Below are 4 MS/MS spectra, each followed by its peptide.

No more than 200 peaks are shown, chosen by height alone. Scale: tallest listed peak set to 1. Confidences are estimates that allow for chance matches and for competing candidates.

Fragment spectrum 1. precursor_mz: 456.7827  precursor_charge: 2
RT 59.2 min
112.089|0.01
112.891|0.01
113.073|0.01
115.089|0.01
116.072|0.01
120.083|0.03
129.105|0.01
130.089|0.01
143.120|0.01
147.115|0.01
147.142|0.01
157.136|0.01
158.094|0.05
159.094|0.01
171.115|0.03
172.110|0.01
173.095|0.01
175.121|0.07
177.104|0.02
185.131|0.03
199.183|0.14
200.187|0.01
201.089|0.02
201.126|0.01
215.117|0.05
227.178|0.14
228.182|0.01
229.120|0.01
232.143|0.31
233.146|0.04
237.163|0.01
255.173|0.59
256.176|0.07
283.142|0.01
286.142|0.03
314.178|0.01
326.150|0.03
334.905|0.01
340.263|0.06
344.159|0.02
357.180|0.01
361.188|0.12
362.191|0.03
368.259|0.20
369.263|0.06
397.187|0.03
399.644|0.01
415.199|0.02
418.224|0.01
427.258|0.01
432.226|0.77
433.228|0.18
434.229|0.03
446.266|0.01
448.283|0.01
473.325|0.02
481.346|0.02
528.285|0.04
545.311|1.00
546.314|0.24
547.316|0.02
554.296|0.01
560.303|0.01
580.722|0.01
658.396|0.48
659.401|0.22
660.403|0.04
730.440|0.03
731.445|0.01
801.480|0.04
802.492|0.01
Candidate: (+42.01)-IVLLAEGR
Confidence in the match: 99%
Competing matches: -
Chemical formula: C41H73N11O12
Explained intensity: 88%
Bonds covered: 6 of 7
From protein: Adenosylhomocysteinase 3 (AHCYL2, Q96HN2)
Peak identities:
112.089  imm(R-NH3)
157.136  int LA-CO
158.094  y1-NH3
173.095  int AE-CO
175.121  y1
185.131  int LA
201.089  int AE
215.117  y2-NH3
227.178  a2
228.182  a2 M+1
232.143  y2
233.146  y2 M+1
237.163  b2-H2O
255.173  b2
256.176  b2 M+1
314.178  int LAE
340.263  a3
344.159  y3-NH3
361.188  y3
362.191  y3 M+1
368.259  b3
369.263  b3 M+1
415.199  y4-NH3
427.258  int LLAE
432.226  y4
433.228  y4 M+1
434.229  y4 M+2
481.346  b4
528.285  y5-NH3
545.311  y5
546.314  y5 M+1
547.316  y5 M+2
658.396  y6
659.401  y6 M+1
660.403  y6 M+2

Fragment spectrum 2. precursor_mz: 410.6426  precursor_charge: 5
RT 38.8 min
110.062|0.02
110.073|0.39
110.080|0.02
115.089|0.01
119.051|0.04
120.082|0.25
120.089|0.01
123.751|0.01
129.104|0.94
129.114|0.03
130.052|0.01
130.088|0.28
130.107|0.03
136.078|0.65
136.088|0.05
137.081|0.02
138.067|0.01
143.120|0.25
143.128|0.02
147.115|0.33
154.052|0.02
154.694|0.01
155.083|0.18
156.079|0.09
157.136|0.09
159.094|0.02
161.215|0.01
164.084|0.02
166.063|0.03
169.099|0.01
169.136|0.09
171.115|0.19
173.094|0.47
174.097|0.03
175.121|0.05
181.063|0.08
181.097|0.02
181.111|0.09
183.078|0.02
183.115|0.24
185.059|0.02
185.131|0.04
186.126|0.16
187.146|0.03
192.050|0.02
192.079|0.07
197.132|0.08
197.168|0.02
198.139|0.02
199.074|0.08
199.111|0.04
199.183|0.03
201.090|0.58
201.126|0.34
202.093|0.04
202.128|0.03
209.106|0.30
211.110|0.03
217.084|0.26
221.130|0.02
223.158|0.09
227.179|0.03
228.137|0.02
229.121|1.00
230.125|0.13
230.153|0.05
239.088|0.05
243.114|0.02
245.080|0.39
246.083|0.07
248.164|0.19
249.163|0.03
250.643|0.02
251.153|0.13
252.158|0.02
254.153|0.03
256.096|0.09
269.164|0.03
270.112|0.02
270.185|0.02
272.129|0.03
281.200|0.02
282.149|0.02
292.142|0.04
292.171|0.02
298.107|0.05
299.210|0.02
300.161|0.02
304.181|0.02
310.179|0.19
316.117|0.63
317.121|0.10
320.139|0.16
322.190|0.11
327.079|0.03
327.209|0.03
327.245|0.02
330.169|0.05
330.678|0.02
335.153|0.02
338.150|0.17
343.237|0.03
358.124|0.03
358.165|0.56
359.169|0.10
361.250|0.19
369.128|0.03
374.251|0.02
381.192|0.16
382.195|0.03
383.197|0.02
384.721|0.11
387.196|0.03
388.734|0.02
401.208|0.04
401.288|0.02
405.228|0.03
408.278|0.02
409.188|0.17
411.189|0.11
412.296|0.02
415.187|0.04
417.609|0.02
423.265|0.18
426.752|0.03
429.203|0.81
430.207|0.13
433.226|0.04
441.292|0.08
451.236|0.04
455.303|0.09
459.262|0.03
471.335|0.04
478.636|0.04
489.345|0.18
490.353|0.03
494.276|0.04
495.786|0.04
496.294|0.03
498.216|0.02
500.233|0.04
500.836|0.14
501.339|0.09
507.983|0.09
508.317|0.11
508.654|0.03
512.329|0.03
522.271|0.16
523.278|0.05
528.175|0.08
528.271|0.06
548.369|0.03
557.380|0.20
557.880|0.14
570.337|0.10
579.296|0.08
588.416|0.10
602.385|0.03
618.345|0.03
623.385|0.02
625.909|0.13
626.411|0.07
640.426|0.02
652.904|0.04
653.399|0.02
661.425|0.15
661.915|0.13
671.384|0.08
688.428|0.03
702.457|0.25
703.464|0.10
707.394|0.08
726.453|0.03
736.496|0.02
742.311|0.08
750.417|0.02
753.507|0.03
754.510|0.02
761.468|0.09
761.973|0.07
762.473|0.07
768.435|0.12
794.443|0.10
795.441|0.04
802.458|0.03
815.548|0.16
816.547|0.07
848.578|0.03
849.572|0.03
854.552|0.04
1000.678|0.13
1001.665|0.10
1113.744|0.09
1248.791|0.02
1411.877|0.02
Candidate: LDEAVAEAHLGKLNVKLTK
Confidence in the match: 99%
Competing matches: -
Chemical formula: C91H157N25O28
Explained intensity: 51%
Bonds covered: 15 of 18
From protein: Adenosylhomocysteinase (AHCY, P23526)
Peak identities:
110.073  imm(H)
129.104  y1-H2O
130.088  y1-NH3
147.115  y1
201.126  a2
202.128  a2 M+1
211.110  b2-H2O
229.121  b2
230.125  b2 M+1
230.153  y2-H2O
248.164  y2
272.129  int AEA
282.149  int EAV-H2O
298.107  int DEA-H2O
299.210  int LGK
300.161  int EAV
316.117  int DEA
317.121  int DEA M+1
320.139  int EAH-H2O
322.190  int AHL
327.209  int LNV
330.169  a3
338.150  int EAH
343.237  y3-H2O
358.165  b3
359.169  b3 M+1
361.250  y3
401.208  a4
408.278  y7++
409.188  int AEAH
412.296  int LGKL
415.187  int DEAV
417.609  y11+++
429.203  b4
430.207  b4 M+1
441.292  y12+++
451.236  int EAHL
455.303  int KLNV
471.335  y4-H2O
489.345  y4
500.836  y9++
501.339  y9++ M+1
507.983  y14+++
508.317  y14+++ M+1
508.654  y14+++ M+2
528.271  b5
548.369  y10-H2O++
557.380  y10++
557.880  y10++ M+1
588.416  y5
625.909  y11++
626.411  y11++ M+1
661.425  y12++
702.457  y6
703.464  y6 M+1
761.468  y14++
761.973  y14++ M+1
762.473  y14++ M+2
815.548  y7
816.547  y7 M+1
1113.744  y10

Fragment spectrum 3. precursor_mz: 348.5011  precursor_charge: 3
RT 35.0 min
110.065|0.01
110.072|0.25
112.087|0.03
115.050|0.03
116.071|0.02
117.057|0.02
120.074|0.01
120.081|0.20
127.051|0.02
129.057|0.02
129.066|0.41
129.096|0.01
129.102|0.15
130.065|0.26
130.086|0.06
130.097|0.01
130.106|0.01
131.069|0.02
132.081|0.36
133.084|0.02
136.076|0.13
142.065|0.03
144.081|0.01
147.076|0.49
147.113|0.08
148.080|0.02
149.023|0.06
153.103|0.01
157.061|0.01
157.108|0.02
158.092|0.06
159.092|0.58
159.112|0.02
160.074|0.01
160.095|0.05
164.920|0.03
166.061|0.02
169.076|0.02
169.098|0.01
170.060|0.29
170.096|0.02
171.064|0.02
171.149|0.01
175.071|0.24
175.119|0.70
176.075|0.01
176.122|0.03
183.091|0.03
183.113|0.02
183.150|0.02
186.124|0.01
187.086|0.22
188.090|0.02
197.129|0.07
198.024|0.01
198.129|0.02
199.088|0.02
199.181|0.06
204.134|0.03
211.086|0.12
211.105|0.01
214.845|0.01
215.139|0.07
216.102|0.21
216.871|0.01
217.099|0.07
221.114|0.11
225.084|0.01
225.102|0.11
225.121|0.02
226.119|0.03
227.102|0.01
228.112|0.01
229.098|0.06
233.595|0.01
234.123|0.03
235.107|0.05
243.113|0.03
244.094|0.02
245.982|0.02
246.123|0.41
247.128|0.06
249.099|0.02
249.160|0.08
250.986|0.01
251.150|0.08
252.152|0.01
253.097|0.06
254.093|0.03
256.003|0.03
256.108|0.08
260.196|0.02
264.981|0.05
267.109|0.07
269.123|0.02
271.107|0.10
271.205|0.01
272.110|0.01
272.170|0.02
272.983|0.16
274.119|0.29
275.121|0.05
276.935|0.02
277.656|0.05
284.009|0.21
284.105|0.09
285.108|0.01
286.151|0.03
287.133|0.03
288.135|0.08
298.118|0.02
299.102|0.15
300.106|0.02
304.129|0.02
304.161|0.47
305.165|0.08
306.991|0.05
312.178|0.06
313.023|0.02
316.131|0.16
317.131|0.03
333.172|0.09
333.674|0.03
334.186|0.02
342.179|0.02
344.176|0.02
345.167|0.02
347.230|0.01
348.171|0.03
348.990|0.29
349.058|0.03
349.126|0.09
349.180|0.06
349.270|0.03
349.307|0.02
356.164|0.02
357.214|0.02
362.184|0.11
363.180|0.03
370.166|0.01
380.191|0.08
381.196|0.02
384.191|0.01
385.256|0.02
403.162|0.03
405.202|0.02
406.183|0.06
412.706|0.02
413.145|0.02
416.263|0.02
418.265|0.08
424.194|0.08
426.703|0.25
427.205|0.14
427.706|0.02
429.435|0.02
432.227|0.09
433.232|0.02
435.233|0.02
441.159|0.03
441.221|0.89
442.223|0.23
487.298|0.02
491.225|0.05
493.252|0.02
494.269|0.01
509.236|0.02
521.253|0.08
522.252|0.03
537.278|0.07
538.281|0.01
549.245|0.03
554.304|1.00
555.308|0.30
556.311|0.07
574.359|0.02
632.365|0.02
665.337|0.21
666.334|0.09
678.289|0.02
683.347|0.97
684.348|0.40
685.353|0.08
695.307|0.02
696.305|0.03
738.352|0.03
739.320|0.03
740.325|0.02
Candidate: SSWEIHER
Confidence in the match: 99%
Competing matches: -
Chemical formula: C45H66N14O15
Explained intensity: 59%
Bonds covered: 6 of 7
From protein: Golgin subfamily B member 1 (GOLGB1, Q14789)
Peak identities:
110.072  imm(H)
112.087  imm(R-NH3)
147.076  a2
148.080  a2 M+1
157.061  b2-H2O
157.108  y1-H2O
158.092  y1-NH3
159.092  imm(W)
160.095  imm(W) M+1
175.071  b2
175.119  y1
176.075  b2 M+1
176.122  y1 M+1
221.114  y3++
246.123  int SW-CO
247.128  int SW-CO M+1
249.099  int HE-H2O
251.150  int IH
252.152  int IH M+1
256.108  int SW-H2O
267.109  int HE
274.119  int SW
275.121  int SW M+1
277.656  y4++
286.151  y2-H2O
287.133  y2-NH3
288.135  int WE-CO
298.118  int WE-H2O
304.161  y2
305.165  y2 M+1
316.131  int WE
317.131  int WE M+1
333.172  y5-H2O++
333.674  y5-H2O++ M+1
342.179  y5++
362.184  int EIH-H2O
380.191  int EIH
381.196  int EIH M+1
403.162  int SWE
424.194  y3-NH3
426.703  y6-NH3++
427.205  y6-NH3++ M+1
427.706  y6-NH3++ M+2
441.221  y3
442.223  y3 M+1
509.236  int EIHE
522.252  p++
537.278  y4-NH3
538.281  y4-NH3 M+1
554.304  y4
555.308  y4 M+1
556.311  y4 M+2
665.337  y5-H2O
683.347  y5
684.348  y5 M+1
685.353  y5 M+2

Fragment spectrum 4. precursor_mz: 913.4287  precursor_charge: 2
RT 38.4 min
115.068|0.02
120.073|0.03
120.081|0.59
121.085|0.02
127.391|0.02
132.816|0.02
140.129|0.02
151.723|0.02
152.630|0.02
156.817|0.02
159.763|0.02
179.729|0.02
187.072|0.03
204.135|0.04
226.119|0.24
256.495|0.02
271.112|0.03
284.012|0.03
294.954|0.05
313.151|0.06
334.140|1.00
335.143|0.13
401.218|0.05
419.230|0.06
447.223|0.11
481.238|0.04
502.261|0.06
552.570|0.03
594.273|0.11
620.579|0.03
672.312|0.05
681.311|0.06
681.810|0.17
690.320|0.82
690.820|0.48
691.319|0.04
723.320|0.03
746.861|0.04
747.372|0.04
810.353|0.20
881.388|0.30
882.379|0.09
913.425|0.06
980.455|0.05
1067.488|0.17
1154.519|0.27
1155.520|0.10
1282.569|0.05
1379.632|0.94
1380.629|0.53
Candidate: ADFLPQSSVASQ(+0.98)SSSEGK
Confidence in the match: 99%
Competing matches: -
Chemical formula: C76H120N20O32
Explained intensity: 90%
Bonds covered: 12 of 17
From protein: E3 ubiquitin-protein ligase Praja-1 (PJA1, Q8NG27)
Peak identities:
120.081  imm(F)
121.085  imm(F) M+1
187.072  b2
204.135  y2
226.119  int PQ
313.151  int PQS
334.140  b3
335.143  b3 M+1
419.230  a4
447.223  b4
594.273  y6
681.311  y14-H2O++
681.810  y14-NH3++
690.320  y14++
690.820  y14++ M+1
691.319  y14++ M+2
723.320  y7
746.861  y15++
810.353  y8
881.388  y9
913.425  p++
980.455  y10
1067.488  y11
1154.519  y12
1155.520  y12 M+1
1282.569  y13
1379.632  y14
1380.629  y14 M+1

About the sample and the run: The sample analysed here came from Homo sapiens. The digestion used trypsin. The fragmentation method was HCD.